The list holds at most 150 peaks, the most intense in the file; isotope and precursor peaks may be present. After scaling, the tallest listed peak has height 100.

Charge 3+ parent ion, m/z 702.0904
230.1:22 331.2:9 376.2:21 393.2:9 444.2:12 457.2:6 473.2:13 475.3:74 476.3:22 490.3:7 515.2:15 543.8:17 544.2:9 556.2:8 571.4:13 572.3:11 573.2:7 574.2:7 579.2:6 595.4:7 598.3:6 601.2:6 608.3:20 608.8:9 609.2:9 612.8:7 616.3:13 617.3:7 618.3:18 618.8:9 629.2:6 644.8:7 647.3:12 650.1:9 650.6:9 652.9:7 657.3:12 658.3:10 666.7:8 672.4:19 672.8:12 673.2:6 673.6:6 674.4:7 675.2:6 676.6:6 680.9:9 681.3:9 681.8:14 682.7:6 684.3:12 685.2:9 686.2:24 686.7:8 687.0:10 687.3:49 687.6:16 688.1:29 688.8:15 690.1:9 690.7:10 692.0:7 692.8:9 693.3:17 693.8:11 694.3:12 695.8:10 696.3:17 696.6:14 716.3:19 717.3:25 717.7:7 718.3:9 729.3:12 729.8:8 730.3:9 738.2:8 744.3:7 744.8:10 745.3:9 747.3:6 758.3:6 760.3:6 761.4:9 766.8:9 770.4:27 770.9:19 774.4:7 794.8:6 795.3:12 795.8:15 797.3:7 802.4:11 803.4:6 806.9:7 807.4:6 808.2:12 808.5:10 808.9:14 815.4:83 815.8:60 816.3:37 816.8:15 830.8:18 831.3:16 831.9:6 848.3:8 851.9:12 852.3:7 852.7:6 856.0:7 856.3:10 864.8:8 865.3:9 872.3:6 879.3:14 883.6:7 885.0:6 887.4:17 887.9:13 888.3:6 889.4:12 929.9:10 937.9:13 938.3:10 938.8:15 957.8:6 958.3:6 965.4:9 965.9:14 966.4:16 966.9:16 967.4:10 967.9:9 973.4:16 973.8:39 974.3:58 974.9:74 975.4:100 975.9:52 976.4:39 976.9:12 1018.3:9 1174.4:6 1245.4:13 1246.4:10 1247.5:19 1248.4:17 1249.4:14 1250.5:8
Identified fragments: 376.2 y1, 475.3 y2, 647.3 y4, 761.4 y5, 889.4 y6, 831.3 y11²⁺, 331.2 b1, 444.2 b2, 515.2 b3, 616.3 b4, 543.8 b6²⁺, 672.4 b8²⁺, 815.4 b11²⁺, 865.3 b12²⁺, 729.3 b5 or b9²⁺, 696.3 prec-H2O³⁺, 476.3 y2 M+1, 617.3 b4 M+1
Candidate peptides: {"[+229.1629]-TLATIK[+229.1629]EQNGDVK[+229.1629]": "confident, 99%"}
Elemental formula: C84[13C]12H165N20[15N]3O28; Calculated mass: 2103.2508 Da; Precursor error: -0.7 ppm; Intensity explained: 17%; Backbone bonds with an ion: 10 of 12; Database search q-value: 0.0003

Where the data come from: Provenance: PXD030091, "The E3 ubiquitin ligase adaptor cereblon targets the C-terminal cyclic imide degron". Species in the dataset: Homo sapiens and Bos taurus. Conditions of this sample: strain: MM.1S; material: cultured cells; extract: tryptic peptides, high-pH reversed-phase fraction; fraction: 14. The peptides result from digestion with trypsin. Instrument and fragmentation method: Orbitrap Fusion Lumos, CID. Fragment m/z values are accurate only to about 0.5.